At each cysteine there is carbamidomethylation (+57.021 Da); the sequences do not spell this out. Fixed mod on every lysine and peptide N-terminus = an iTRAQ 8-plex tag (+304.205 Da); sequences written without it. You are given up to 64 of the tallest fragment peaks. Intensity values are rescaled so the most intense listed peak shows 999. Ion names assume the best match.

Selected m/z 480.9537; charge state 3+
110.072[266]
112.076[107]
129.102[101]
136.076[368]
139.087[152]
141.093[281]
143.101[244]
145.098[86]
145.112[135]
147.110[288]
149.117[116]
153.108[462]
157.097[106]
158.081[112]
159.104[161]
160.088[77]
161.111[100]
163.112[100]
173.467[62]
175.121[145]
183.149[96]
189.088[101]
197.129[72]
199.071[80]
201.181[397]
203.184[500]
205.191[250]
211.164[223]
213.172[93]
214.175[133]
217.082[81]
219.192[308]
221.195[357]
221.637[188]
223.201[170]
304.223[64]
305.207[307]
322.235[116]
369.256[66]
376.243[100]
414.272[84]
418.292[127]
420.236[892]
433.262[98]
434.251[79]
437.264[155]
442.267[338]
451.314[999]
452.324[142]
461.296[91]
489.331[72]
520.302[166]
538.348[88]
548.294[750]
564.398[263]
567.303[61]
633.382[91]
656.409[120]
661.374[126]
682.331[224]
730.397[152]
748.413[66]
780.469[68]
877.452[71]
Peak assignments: cleaved tag = 305.21, b1 = 420.24, y1 = 451.31, a2 = 520.30, b2 = 548.29, y2 = 564.40, a3 = 633.38, b3 = 661.37, b4-H2O = 730.40, b4 = 748.41, y4 = 780.47, b5 = 877.45
Candidates:
1. DQLSELK: 0.99
Chemical formula: C49[13C]14H109N15[15N]2O20
Theoretical neutral mass: 1439.8445 Da
Mass error: -3.6 ppm
Bond coverage: 6 of 6
Precursor neutral mass: 1439.839 Da
Specificity: one end was not made by the enzyme

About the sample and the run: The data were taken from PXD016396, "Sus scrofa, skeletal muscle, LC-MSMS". The sample derives from Sus scrofa domesticus. Sample details: run type: fraction series; strain: Duroc x Landrace x Large White crossbred; material: longissimus dorsi skeletal muscle; multiplexed diets: control (1.31% lysine), lysine deficiency (0.83% lysine), lysine rescue, pooled reference; fraction: 8. Digestion enzyme: trypsin. Which instrument and fragmentation? Orbitrap Fusion and HCD.